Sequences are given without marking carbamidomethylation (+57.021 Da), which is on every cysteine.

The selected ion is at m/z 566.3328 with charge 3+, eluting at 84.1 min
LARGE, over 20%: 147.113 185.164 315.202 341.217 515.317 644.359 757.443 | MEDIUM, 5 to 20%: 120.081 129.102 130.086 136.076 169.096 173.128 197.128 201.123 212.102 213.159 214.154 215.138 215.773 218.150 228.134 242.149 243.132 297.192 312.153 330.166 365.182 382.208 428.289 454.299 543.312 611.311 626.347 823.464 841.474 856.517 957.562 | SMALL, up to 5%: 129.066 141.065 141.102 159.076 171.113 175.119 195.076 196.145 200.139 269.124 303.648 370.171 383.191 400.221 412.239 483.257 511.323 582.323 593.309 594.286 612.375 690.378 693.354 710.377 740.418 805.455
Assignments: 147.11 y1 +K, 218.15 y2 +A, 315.20 y3 +P, 428.29 y4 +L, 515.32 y5 +S, 644.36 y6 +E, 757.44 y7 +L, 856.52 y8 +V, 957.56 y9 +T, 543.31 y10++ +Q, 213.16 b2 +LV, 341.22 b3 +Q, 454.30 b4 +L, 511.32 b5 +G, 612.38 b6 +T, 841.47 b8 +QT, 129.10 y1-H2O, 130.09 y1-NH3, 200.14 y2-H2O, 201.12 y2-NH3, 297.19 y3-H2O, 626.35 y6-H2O, 823.46 b8-H2O, 185.16 a2, 141.07 int. GT-H2O, 141.10 int. PA-CO, 159.08 int. GT, 169.10 int. PA, 171.11 int. LG, 214.15 int. QL-CO, 215.14 int. LE-CO, 228.13 int. VQ, 242.15 int. QL, 243.13 int. LE, 312.15 int. LES-H2O, 330.17 int. LES, 400.22 int. QLGT
Candidates: {"LVQLGTQTVLESLPAK": 0.99}
Monoisotopic mass: 1695.9771 Da
Intensity explained: 80%
Bonds covered: 14 of 15
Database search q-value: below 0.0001

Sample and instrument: Source organism: Streptococcus mutans serotype C. Sample details: material: cytoplasmic membrane; medium: Terleckyj defined medium; genotype: srtA deletion. Digestion protease: trypsin. Instrument | Q Exactive HF.